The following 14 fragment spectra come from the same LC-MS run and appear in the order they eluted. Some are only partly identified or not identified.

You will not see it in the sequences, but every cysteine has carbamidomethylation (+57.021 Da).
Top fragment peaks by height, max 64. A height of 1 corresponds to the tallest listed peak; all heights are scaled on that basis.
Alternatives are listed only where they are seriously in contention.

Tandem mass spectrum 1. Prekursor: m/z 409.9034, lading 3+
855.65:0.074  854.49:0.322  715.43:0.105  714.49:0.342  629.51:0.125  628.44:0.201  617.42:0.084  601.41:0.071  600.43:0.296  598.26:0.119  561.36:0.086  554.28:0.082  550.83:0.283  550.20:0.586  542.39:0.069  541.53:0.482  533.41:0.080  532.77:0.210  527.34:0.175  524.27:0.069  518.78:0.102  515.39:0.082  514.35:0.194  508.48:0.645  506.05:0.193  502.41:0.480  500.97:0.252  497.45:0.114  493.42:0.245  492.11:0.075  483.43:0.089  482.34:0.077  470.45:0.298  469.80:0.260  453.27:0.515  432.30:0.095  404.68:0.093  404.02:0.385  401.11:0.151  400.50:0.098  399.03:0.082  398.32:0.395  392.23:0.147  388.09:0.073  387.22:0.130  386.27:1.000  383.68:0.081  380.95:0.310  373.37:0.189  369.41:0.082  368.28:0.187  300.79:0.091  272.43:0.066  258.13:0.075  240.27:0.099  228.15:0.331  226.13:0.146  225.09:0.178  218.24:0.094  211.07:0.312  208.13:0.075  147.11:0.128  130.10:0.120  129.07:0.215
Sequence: unidentified

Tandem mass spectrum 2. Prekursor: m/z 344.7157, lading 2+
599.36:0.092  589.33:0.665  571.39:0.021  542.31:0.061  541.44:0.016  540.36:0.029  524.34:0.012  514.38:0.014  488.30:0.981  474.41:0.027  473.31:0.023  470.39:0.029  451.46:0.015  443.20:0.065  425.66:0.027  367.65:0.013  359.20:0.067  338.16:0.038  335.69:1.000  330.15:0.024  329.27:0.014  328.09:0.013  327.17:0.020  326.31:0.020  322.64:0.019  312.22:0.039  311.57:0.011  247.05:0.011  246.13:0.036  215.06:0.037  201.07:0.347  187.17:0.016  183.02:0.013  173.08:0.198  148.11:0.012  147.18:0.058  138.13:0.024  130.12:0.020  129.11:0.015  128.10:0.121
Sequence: none found

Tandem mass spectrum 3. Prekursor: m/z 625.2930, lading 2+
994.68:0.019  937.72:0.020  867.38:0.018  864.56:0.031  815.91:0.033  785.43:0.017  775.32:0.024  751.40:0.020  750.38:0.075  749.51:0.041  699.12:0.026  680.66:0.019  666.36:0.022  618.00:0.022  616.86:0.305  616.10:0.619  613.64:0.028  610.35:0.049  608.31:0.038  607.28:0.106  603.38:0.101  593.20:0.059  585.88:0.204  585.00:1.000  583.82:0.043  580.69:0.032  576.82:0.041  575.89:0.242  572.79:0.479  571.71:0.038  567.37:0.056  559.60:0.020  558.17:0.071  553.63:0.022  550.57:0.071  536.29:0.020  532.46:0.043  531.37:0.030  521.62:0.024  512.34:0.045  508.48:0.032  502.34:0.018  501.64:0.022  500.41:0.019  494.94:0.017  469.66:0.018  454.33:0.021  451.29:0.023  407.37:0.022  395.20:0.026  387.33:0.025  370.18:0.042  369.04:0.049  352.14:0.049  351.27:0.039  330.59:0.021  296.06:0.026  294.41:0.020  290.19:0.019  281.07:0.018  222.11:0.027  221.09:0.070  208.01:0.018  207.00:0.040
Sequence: not identified

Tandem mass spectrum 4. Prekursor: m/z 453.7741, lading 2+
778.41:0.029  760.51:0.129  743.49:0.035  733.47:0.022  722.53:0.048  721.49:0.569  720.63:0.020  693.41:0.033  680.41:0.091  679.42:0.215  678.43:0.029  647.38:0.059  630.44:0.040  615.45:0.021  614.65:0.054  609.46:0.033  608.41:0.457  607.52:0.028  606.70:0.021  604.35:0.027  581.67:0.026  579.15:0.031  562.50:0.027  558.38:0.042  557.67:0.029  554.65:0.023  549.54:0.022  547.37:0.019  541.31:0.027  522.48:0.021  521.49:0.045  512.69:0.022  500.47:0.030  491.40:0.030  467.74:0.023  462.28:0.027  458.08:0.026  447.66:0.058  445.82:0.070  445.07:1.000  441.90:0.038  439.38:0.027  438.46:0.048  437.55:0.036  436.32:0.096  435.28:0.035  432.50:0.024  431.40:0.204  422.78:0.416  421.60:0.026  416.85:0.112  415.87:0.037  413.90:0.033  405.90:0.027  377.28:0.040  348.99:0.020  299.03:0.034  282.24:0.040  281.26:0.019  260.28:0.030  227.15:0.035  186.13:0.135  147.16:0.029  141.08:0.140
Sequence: KGYQVALK (45%)
Peak assignments: y1 147.16, b2 186.13, y2 260.28, precursor-H2O++ 445.07, y5-NH3 541.31, b6-NH3 630.44, b6 647.38, y6 721.49, y6 isotope 722.53, b7-NH3 743.49, b7 760.51, y7 778.41

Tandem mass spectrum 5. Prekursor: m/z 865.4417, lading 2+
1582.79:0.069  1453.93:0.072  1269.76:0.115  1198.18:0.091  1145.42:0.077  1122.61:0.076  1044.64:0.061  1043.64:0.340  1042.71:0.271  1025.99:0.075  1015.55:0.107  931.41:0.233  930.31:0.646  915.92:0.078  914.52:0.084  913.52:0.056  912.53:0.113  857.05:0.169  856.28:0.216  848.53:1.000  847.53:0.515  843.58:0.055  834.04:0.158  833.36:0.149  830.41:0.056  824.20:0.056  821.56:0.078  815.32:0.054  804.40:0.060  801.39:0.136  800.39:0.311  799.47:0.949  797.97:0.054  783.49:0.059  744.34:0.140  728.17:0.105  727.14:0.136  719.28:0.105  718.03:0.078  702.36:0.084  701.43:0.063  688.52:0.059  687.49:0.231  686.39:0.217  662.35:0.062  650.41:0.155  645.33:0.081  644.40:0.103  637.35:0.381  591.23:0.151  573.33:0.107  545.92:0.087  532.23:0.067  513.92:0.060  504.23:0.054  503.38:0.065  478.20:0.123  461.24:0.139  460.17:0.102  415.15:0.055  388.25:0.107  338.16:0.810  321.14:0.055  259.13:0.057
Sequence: SDEKILLDQMVSHSK (60%)
Peak assignments: b4 460.17, b5 573.33, b6 686.39, b7 799.47, b7 isotope 800.39, precursor-H2O++ 856.28, b8 914.52, b9 1042.71

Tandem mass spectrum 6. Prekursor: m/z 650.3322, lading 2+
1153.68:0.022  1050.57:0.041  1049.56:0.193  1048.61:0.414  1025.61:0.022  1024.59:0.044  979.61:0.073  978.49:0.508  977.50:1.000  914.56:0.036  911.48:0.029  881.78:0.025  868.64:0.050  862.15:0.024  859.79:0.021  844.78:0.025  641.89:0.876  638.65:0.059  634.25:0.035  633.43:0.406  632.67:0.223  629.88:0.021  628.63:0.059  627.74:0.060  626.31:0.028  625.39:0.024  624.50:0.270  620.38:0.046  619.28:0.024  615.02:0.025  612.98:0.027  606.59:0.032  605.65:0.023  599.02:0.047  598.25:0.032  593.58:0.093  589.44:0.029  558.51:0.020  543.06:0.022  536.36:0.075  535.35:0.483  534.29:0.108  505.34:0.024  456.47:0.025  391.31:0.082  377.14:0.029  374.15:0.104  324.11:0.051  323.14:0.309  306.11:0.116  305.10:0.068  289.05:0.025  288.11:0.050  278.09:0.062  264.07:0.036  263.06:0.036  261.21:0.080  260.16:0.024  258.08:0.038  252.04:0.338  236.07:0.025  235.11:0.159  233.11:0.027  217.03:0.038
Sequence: NHAPFICAIEK (90%)
Mods: only the fixed ones
Elemental formula: C58H90N16O16S
Theoretical neutral mass: 1298.6441 Da
Explained intensity: 46%
Peak assignments: b2-NH3 235.11, b2 252.04, y2-H2O 258.08, b3-H2O 305.10, b3-NH3 306.11, b3 323.14, y10++ 593.58, y5 620.38, b8 911.48, y8 977.50, y8 isotope 978.49, b9 1024.59, b9 isotope 1025.61, y9 1048.61, y9 isotope 1049.56, b10 1153.68

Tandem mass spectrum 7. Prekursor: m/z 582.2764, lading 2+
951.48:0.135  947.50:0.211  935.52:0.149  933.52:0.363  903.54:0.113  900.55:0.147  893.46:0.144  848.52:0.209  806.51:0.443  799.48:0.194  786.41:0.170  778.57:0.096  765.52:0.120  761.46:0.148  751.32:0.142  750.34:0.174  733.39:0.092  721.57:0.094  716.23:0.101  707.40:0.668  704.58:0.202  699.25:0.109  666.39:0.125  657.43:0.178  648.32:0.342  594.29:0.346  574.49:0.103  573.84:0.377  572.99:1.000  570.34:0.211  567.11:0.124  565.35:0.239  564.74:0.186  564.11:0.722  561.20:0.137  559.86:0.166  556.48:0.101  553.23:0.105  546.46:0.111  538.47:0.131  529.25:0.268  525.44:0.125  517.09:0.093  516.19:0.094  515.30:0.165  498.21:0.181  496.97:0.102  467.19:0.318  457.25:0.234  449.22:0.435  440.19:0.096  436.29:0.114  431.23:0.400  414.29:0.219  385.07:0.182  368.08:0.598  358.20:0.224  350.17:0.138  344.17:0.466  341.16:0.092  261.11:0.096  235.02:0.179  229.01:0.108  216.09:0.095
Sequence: MVFEQDPAAR (75%)
Peak assignments: a3 350.17, y4 414.29, y8++ 467.19, y5 529.25, precursor-H2O++ 572.99, y6 657.43, b6-NH3 733.39, b6 750.34, y7 786.41, y8 933.52

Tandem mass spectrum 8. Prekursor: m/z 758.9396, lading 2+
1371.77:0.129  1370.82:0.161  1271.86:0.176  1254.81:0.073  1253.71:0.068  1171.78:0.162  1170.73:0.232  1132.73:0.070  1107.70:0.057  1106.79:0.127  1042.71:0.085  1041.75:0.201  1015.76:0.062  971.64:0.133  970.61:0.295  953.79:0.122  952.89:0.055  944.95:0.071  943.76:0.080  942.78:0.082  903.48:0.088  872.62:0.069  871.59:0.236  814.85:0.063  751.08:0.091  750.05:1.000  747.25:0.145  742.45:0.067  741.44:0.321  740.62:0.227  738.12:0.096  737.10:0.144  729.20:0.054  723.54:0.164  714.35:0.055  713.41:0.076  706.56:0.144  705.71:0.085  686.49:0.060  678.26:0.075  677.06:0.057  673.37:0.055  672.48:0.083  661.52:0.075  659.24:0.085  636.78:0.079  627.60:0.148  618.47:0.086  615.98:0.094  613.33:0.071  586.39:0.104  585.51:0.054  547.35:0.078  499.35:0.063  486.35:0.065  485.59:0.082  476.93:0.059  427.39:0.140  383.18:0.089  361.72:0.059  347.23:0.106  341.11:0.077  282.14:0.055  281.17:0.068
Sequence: no peptide assigned

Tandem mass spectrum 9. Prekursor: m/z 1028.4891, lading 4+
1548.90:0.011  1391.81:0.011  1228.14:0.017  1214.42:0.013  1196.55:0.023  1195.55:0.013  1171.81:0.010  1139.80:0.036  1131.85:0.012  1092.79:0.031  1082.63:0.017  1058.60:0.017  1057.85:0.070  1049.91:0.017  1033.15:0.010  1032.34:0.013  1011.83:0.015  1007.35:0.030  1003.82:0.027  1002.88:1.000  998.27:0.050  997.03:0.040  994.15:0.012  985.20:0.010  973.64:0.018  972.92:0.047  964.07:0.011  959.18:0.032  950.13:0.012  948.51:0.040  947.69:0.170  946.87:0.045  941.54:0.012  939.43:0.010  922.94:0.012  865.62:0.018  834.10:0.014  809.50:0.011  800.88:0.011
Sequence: unassigned

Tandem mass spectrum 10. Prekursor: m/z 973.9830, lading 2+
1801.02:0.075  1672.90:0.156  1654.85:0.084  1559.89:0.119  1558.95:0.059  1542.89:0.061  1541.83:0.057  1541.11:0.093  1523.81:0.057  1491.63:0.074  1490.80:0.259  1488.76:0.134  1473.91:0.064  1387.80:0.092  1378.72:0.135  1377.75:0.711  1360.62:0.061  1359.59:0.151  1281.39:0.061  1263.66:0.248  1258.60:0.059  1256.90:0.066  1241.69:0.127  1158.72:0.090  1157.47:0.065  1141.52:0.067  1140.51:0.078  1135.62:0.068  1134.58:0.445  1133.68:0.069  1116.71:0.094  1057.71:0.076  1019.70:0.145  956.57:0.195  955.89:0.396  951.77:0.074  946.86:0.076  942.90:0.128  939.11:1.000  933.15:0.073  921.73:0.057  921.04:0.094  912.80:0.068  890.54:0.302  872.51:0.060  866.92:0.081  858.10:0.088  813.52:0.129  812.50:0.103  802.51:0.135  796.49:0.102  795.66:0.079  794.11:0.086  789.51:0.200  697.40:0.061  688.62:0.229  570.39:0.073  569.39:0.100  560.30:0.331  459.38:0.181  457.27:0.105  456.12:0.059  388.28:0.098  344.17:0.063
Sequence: no confident match

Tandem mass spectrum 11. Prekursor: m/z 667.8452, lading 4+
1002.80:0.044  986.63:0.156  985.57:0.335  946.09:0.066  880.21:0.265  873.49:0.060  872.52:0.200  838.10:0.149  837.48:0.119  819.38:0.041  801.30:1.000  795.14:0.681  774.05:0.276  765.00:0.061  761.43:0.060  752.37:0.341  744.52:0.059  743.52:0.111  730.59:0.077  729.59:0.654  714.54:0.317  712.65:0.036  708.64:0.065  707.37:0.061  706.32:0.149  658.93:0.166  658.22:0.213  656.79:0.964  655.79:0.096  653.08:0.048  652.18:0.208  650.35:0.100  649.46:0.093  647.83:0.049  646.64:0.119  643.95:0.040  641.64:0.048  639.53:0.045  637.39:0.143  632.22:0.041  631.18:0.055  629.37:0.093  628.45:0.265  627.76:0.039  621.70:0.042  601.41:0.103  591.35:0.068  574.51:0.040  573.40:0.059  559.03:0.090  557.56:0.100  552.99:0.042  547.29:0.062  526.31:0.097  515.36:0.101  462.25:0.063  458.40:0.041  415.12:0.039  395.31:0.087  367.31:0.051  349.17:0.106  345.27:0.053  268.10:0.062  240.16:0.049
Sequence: unassigned

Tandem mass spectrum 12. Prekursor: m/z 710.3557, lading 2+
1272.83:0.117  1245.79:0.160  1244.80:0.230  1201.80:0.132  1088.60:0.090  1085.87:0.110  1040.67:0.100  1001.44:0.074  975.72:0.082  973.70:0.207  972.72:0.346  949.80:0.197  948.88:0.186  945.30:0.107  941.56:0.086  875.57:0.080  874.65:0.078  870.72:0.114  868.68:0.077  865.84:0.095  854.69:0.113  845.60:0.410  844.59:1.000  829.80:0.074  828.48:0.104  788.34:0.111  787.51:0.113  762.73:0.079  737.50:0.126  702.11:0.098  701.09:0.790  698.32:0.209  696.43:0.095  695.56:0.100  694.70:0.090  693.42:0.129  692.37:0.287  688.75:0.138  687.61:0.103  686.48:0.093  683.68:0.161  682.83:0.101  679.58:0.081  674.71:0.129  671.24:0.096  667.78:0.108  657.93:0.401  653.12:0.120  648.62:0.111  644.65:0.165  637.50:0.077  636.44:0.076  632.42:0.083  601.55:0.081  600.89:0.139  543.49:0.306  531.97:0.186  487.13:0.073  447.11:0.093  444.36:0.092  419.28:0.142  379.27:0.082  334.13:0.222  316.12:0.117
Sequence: unassigned

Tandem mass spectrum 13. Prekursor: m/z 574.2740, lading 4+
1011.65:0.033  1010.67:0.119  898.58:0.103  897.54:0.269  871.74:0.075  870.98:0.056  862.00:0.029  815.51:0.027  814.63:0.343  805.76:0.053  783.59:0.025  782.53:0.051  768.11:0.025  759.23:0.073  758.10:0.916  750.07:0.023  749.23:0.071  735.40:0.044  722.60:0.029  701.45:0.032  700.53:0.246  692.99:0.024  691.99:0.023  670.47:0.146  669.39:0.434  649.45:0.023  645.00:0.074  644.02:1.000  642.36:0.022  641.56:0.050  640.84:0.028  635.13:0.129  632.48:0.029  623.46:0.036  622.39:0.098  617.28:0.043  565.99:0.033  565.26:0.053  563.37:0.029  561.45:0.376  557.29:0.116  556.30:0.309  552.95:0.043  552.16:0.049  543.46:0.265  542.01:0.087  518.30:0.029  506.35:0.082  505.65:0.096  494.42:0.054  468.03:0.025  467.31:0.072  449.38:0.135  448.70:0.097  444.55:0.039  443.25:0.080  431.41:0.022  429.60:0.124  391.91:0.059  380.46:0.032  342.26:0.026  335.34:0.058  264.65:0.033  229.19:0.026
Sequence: EKDEYSGEDKSEDILIMHR (90%)
Mods: none
Elemental formula: C96H152N26O37S
Theoretical neutral mass: 2293.0532 Da
Explained intensity: 23%
Peak assignments: y3 443.25, y7++ 449.38, y4 556.30, b11++ 635.13, y5 669.39, y5 isotope 670.47, y6 782.53, y6 isotope 783.59, y7 897.54, y7 isotope 898.58

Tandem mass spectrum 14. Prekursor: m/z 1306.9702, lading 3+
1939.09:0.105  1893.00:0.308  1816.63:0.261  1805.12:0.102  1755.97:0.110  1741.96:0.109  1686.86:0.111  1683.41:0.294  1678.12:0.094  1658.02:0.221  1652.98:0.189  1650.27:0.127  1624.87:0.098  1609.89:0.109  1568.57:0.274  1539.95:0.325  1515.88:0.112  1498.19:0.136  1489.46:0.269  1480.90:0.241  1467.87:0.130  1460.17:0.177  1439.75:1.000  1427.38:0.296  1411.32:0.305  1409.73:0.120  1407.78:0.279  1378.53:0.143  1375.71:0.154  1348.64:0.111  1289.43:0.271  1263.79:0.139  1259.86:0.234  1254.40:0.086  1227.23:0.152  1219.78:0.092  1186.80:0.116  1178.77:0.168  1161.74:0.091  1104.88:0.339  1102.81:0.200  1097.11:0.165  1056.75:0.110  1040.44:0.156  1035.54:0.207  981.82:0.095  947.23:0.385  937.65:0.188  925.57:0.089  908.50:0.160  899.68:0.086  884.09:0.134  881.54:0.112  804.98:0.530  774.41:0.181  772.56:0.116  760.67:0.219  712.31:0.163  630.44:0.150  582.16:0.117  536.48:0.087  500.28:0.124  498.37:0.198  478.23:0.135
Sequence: unassigned

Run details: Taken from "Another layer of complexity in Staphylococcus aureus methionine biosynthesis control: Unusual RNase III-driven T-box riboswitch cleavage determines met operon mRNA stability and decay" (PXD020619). In terms of species, the sample is from Staphylococcus aureus subsp. aureus str. Newman. Recorded for this sample: strain: Newman; material: cells; medium: chemically defined medium without methionine; treatment: methionine addition after methionine deprivation; dose: 10 mM methionine; time: 240 min after methionine addition; method: Orbitrap Elite, label-free. The enzyme used for digestion was trypsin. Fragmentation | CID. Fragment tolerance: 0.5 m/z.